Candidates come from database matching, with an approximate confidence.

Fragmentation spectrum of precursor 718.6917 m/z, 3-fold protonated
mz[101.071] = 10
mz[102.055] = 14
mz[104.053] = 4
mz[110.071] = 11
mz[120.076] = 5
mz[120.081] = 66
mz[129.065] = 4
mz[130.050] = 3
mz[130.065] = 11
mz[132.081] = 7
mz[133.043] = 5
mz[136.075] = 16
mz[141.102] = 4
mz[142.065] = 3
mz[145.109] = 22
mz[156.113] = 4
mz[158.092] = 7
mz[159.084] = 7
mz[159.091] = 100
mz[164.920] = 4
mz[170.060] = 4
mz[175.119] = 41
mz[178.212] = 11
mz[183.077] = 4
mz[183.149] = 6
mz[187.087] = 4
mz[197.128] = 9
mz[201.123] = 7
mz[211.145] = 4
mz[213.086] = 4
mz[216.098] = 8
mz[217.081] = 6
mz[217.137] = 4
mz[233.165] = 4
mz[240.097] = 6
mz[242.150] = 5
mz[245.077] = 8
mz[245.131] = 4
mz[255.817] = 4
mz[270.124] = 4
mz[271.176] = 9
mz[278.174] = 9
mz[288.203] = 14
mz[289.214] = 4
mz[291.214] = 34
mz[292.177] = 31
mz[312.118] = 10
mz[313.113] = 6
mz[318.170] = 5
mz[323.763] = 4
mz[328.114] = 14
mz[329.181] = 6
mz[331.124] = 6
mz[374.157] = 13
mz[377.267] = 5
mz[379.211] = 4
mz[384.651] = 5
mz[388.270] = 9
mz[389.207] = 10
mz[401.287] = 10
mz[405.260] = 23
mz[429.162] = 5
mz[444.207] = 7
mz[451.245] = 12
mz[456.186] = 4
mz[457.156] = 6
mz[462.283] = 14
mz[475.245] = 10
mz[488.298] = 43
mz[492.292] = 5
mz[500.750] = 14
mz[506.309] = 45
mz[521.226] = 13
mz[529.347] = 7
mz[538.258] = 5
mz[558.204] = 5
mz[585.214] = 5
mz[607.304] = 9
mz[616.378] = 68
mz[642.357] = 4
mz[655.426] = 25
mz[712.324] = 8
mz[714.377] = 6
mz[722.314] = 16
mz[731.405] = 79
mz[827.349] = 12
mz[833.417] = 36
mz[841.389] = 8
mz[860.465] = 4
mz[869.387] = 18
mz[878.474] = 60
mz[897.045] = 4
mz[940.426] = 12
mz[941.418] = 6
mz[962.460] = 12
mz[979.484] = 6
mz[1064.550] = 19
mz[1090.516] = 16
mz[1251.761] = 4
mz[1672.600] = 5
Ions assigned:
175.119 y1 +R
288.203 y2 +I
401.287 y3 +L
529.347 y4 +Q
616.378 y5 +S
731.405 y6 +N(+0.98)
878.474 y7 +F
1064.550 y8 +W
292.177 b1 +(+144.10)-F
405.260 b2 +I
506.309 b3 +T
833.417 b6 +PDD
962.460 b7 +E
1090.516 b8 +Q
158.092 y1-NH3
271.176 y2-NH3
714.377 y6-NH3
860.465 y7-H2O
488.298 b3-H2O
377.267 a2
213.086 int. PD
216.098 int. SQ
217.081 int. DE-CO
242.150 int. QL
245.077 int. DE
313.113 int. N(+0.98)SQ-H2O
328.114 int. PDD
329.181 int. SQL
331.124 int. N(+0.98)SQ
429.162 int. TPDD
444.207 int. N(+0.98)SQL
457.156 int. PDDE
585.214 int. PDDEQ
101.071 Imm-Q
102.055 Imm-E
120.081 Imm-F
159.091 Imm-W
145.109 cleaved tag
Candidates, best first: {"(+144.10)-FITPDDEQWFN(+0.98)SQLIR": "confident"}
PTMs: an iTRAQ 4-plex tag on the N-terminus and deamidation on N11; Chemical formula: C96[13C]3H144N23[15N]O30; Mass error: -0.9 ppm; Matched intensity: 63%; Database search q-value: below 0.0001; From protein: Dynein axonemal heavy chain 8 (Dnah8, Q91XQ0); Position in protein: 2941-2956; Observed mass: 2153.053 Da; Residues whose order the peaks leave open: P4-D6

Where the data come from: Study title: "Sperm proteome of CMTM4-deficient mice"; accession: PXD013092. In terms of species, the sample is from Mus musculus. Experimental condition: material: sperm; itraq mix: Cmtm4 knockout and wild type. Digest: trypsin. The mass spectrometer used for acquisition was Q Exactive.